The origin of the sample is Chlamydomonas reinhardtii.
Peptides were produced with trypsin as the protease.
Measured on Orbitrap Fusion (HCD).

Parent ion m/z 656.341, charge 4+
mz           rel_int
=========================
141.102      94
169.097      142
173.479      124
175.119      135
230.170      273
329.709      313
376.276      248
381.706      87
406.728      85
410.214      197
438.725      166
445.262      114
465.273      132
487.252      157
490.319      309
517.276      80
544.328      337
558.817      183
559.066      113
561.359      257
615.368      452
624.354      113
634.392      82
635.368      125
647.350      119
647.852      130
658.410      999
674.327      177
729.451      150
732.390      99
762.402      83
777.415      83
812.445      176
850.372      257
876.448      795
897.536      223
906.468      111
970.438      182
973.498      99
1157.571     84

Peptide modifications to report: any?
Yep: a TMT 6/10/11-plex tag on the N-terminus, oxidation on M6, oxidation on M15 and a TMT 6/10/11-plex tag on K23.

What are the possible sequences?
[TMT6plex]-GSAVAM[Oxidation]GGPPPPQAM[Oxidation]DPAAPANK[TMT6plex] (prob. 99%)

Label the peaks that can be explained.
141.102 (int. PA-28); 169.097 (int. PA); 230.170 (cleaved tag); 329.709 (y4(2+)); 376.276 (y1); 445.262 (b3); 490.319 (y2); 517.276 (int. PPPPQ); 544.328 (b4); 561.359 (y3); 615.368 (b5); 658.410 (y4); 729.451 (y5); 762.402 (b6); 812.445 (b8-64); 876.448 (b8); 897.536 (y7); 973.498 (b9)

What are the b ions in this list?
b3, b4, b5, b6, b8 and b9.